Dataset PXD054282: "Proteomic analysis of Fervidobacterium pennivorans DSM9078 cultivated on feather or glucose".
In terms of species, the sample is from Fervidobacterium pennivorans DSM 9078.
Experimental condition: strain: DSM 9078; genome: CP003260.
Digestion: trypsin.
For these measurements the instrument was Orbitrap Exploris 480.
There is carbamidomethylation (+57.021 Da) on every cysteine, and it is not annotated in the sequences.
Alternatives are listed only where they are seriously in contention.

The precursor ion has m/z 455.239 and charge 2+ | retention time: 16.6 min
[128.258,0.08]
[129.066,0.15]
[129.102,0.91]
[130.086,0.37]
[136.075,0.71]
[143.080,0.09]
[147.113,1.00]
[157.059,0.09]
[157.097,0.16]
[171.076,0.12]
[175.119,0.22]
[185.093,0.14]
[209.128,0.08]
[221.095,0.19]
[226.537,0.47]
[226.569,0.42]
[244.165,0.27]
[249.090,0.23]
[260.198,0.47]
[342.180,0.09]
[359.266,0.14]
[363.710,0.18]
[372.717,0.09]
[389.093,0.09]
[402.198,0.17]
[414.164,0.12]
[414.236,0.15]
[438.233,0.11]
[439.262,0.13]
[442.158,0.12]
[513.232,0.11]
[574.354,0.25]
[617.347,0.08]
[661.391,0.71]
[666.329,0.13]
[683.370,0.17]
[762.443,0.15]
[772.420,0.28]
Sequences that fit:
1) M[+15.9949]TSSQVLK, very strong
Modified residues: oxidation on M1
Calculated monoisotopic mass: 908.4637 Da
Bonds covered: 7 of 7
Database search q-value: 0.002
Protein's organism: Fervidobacterium pennivorans
Order taken from the database: none
Peaks accounted for: 147.11: y1+ +K; 260.20: y2+ +L; 359.27: y3+ +V; 244.17: y4++ +Q; 574.35: y5+ +S; 661.39: y6+ +S; 762.44: y7+ +T; 249.09: b2+ +M[+15.9949]T; 129.10: y1-H2O+; 130.09: y1-NH3+; 372.72: y7-H2O++; 185.09: b2-CH4SO+; 221.10: a2+; 402.20: internal-SSQV